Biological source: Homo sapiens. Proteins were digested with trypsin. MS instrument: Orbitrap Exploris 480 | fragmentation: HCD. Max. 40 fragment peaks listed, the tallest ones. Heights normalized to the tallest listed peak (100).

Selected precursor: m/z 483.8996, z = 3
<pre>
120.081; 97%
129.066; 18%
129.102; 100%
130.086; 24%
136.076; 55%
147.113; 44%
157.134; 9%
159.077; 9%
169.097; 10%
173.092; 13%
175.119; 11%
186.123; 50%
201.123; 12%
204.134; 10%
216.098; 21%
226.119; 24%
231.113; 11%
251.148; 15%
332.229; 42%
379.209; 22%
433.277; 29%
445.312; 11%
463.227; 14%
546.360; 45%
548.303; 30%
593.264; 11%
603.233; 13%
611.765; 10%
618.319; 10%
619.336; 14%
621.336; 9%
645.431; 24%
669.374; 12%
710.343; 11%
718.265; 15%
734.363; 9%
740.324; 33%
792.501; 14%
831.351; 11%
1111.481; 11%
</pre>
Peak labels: [(129.102, "y1-H2O"), (120.081, "immonium F"), (147.113, "y1"), (332.229, "y3"), (548.303, "y5"), (433.277, "y4"), (130.086, "y1-NH3"), (718.265, "PQFDDD internal"), (619.336, "y6"), (831.351, "b7"), (1111.481, "y10"), (611.765, "y11-NH3++"), (734.363, "y7")]
Sequences that fit:
1) LPQFDDDADTGKK (0.99)
Modified residues: none | Monoisotopic mass: 1448.6783 Da | Error: -0.9 ppm | From protein: Zinc finger HIT domain-containing protein 1 (ZNHIT1, O43257) | Position in protein: 55-67 | Measured neutral mass: 1448.677 Da | Residues the ladder does not order: L1-Q3, F4-D6, G11-K12